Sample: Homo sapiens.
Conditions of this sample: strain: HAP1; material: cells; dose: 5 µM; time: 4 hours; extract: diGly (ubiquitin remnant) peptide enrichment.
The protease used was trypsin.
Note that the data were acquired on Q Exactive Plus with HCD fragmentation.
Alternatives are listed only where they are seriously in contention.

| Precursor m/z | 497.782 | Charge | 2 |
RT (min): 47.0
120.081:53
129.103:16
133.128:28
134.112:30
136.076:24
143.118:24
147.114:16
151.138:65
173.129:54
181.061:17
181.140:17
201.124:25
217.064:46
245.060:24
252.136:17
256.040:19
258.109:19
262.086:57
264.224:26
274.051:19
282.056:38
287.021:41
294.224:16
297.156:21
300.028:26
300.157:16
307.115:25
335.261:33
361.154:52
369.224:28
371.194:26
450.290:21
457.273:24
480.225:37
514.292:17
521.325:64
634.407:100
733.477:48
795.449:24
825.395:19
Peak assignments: 151.138 (y1 +K(+4)); 264.224 (y2 +L); 335.261 (y3 +A); 450.290 (y4 +D); 521.325 (y5 +A); 634.407 (y6 +L); 733.477 (y7 +V); 262.086 (b2 +M(ox)N); 361.154 (b3 +V); 133.128 (y1-H2O); 134.112 (y1-NH3); 245.060 (b2-NH3); 297.156 (b3-CH4SO); 258.109 (int(ADA)); 300.157 (int(LAD)); 371.194 (int(LADA))
Sequence: M(ox)NVLADALK(+4)
Match probability: 99%
Modified residues: oxidation on M1 and a SILAC label on K9 | Calculated monoisotopic mass: 993.5467 Da | Intensity explained: 50% | Cleavages seen: 7 of 8 | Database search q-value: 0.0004 | Protein match: Small ribosomal subunit protein uS8 (RPS15A, P62244) | Position in protein: 4-12 | Precursor neutral mass: 993.549 Da